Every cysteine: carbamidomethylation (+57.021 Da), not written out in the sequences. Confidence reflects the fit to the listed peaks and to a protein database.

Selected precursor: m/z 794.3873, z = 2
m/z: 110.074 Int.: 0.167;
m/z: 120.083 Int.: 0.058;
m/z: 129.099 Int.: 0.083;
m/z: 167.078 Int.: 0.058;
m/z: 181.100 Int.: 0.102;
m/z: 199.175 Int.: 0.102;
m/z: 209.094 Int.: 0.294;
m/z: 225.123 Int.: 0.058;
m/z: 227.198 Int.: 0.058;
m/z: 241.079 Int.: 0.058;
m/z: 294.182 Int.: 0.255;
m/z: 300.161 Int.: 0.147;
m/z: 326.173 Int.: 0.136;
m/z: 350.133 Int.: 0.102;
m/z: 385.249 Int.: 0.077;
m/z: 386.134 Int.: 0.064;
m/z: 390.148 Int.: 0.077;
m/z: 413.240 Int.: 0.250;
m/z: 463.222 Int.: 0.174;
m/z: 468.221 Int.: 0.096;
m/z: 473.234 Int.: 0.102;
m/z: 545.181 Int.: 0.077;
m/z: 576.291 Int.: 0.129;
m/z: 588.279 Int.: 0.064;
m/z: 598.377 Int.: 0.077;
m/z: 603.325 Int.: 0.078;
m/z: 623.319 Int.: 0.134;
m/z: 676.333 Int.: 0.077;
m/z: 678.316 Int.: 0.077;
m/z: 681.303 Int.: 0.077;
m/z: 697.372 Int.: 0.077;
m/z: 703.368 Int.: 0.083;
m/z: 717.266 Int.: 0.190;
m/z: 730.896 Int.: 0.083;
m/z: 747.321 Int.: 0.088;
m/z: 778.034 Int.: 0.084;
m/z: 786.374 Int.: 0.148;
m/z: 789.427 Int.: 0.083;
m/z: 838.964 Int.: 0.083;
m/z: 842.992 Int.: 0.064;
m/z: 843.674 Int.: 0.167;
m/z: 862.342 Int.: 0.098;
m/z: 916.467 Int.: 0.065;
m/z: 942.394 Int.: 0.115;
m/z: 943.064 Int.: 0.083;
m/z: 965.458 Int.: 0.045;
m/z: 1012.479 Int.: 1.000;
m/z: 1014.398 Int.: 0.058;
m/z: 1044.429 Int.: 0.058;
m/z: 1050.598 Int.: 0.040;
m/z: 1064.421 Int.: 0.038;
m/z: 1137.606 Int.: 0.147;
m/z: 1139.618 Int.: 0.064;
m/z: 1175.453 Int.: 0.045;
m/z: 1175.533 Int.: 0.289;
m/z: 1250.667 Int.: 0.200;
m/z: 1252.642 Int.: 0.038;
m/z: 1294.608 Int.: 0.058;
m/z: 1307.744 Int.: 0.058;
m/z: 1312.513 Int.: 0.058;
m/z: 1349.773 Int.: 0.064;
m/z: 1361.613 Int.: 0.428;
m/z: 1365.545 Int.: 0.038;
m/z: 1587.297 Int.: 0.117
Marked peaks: 120.08 imm F, 350.13 internal GEY, 413.24 b(4)+, 463.22 internal LGEY, 588.28 y(9)++, 623.32 y(5)+, 681.30 y(11)++, 786.37 y(6)+, 965.46 b(8)+, 1012.48 y(8)+, 1175.53 y(9)+, 1361.61 y(11)+
Ranked matches:
* ILGEYPEYSQFNK, fairly high, 90%
Chemical formula: C74H106N16O23 | Calculated monoisotopic mass: 1586.7617 Da | Mass error: -1.0 ppm | Share of listed intensity explained: 36% | Bonds covered: 5 of 12 | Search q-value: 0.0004 | Neutral mass: 1586.760 Da | Order taken from the database: G3-E4, P6-E7, S9-K13

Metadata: Recorded for this sample: organism: Hordeum vulgare; strain: Golden Promise; material: embryo; extract: phosphopeptide enrichment (HAMMOC, titania). Proteolysis was carried out with trypsin. MS instrument: TripleTOF 5600.